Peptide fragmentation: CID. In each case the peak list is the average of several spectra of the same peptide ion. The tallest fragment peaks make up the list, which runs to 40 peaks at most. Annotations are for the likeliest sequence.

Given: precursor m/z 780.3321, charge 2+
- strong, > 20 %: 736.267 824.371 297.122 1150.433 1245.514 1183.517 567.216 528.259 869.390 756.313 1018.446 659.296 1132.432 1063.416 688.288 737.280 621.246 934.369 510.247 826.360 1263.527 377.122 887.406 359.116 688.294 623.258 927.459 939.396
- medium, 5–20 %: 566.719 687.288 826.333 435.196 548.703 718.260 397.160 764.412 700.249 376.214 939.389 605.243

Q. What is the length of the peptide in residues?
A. It contains 14 residues.

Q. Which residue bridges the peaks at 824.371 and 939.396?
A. Observed 115.025, residue mass 115.027, matched to aspartate (D).

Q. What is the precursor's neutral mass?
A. 1558.650 Da, obtained as 2 × (m/z − 1.00728).

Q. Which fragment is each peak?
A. 297.122 (y2) | 359.116 (b4-H2O) | 377.122 (b4) | 528.259 (int PTESL) | 621.246 (b6) | 659.296 (int PTESLM) | 687.288 (int PFDPTE) | 718.260 (b7-H2O) | 736.267 (b7) | 737.280 (b7 isotope) | 824.371 (y7) | 934.369 (b9) | 939.396 (y8) | 1063.416 (b10) | 1132.432 (b11-H2O) | 1150.433 (b11) | 1183.517 (y10) | 1245.514 (b12-H2O) | 1263.527 (b12)

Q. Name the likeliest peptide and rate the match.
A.
  DSSSPFDPTESLMF	very high, 99%

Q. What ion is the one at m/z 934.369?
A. The ion b9 accounts for m/z 934.369: the first 9 residues (DSSSPFDPT), charge 1+.

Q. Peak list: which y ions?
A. y2, y7, y8 and y10.

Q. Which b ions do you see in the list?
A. b4, b6, b7, b9, b10, b11 and b12.